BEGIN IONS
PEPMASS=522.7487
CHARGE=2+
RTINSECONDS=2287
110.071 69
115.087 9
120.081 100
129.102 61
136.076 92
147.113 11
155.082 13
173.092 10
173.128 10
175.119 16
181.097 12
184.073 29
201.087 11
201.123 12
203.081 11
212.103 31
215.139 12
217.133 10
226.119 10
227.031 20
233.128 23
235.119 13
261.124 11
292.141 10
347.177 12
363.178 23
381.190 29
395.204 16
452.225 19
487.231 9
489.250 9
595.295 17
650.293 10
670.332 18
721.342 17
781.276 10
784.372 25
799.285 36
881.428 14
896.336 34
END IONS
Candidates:
* YPNFAGPHAA | 99%
Molecular formula: C49H65N13O13
Theoretical neutral mass: 1043.4825 Da
Precursor mass error: +0.4 ppm
Explained intensity: 56%
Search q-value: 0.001
From protein: Eukaryotic translation initiation factor 2A (EIF2A, Q9BY44)
Protein positions: 203-212
Measured neutral mass: 1043.483 Da
Order not shown by the fragments: F4-A5, P7-A10
Peak assignments:
120.08: imm. F
136.08: imm. Y
110.07: imm. H
212.10: internal PN
784.37: y8
233.13: a2
363.18: internal AGPH
452.23: y5
670.33: y7
395.20: y4
881.43: y9
155.08: internal GP
235.12: internal PH
261.12: b2
292.14: internal GPH
650.29: b6
226.12: internal AGP
487.23: internal PNFAG

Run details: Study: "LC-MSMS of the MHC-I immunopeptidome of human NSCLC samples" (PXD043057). Species sampled: Homo sapiens. Recorded for this sample: material: lung tumor tissue; clinical group: non-small cell lung carcinoma; extract: MHC class I immunoprecipitation (W6/32), eluted peptides. No digest: the peptides were measured without adding a protease. Instrument used: orbitrap.